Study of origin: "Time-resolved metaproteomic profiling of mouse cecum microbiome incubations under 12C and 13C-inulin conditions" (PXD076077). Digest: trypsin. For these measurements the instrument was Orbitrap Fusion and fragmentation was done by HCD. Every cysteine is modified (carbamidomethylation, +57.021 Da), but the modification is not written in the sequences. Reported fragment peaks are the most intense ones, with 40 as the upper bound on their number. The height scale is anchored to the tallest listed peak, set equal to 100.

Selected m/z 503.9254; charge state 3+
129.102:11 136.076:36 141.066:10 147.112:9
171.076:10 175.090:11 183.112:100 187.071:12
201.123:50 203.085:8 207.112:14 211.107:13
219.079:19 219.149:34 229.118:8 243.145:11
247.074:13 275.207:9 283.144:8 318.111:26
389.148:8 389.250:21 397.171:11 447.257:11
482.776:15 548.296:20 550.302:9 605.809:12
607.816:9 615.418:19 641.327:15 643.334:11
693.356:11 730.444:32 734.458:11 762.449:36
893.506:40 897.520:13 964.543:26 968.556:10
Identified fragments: y1-H2O 129.10, imm. Y 136.08, y1 147.11, int(MA-CO) 175.09, int(AD) 187.07, a2 201.12, int(MA) 203.09, b2-H2O 211.11, int(DM-CO) 219.08, b2 229.12, int(NK) 243.15, int(DM) 247.07, y2 275.21, int(ADM) 318.11, int(ADMA) 389.15, y3 389.25, b4-H2O 397.17, y7 2+ 447.26, y8 2+ 482.78, y9 2+ 548.30, y10 2+ 605.81, y5 615.42, y11 2+ 641.33, y6 730.44, y7 893.51, y8 964.54
Best candidate: EVADMAYDIINKK - 0.99
Calculated monoisotopic mass: 1508.7545 Da; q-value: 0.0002; Observed mass: 1508.754 Da